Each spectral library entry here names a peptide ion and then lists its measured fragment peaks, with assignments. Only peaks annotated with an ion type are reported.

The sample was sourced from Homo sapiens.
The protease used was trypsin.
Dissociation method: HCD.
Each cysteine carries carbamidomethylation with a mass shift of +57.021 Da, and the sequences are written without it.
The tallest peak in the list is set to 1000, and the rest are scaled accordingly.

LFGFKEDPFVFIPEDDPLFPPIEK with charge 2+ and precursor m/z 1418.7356
<pre>
(245.129, 30) = internal-PF
(261.160, 31) = b2
(308.197, 42) = internal-PPI
(318.182, 42) = b3
(457.157, 48) = internal-PEDD
(486.293, 79) = y4
(565.336, 67) = y5-H2O
(583.345, 1000) = y5
(704.377, 42) = b6-H2O
(722.387, 68) = b6
(730.414, 83) = y6
(837.414, 258) = b7
(940.551, 289) = y8
(1055.574, 49) = y9
(1081.533, 34) = b9
(1180.604, 138) = b10
(1327.673, 94) = b11
(1396.701, 289) = y12
(1440.757, 181) = b12
(1509.784, 61) = y13
(1656.862, 80) = y14
(1896.904, 79) = b16
(2000.045, 96) = y17
(2254.108, 86) = b19
</pre>
Posterior probability: 99%

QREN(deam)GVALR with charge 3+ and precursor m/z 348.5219
<pre>
(175.118, 177) = y1
(180.123, 72) = y3 2+
(207.607, 33) = b3 2+
(229.657, 34) = y4 2+
(256.116, 221) = b4-H2O 2+
(265.120, 40) = b4 2+
(268.139, 53) = b2-NH3
(288.202, 226) = y2
(342.521, 132) = prec-H2O 3+
(359.238, 1000) = y3
(397.181, 39) = b3-NH3
(414.207, 52) = b3
(458.252, 49) = y8 2+
(458.307, 103) = y4
(512.208, 117) = b4-NH3
(515.329, 340) = y5
(529.236, 38) = b4
(568.246, 70) = b5-H2O
(569.230, 322) = b5-NH3
(586.257, 313) = b5
(668.297, 58) = b6-NH3
(685.323, 35) = b6
</pre>
Posterior probability: 99%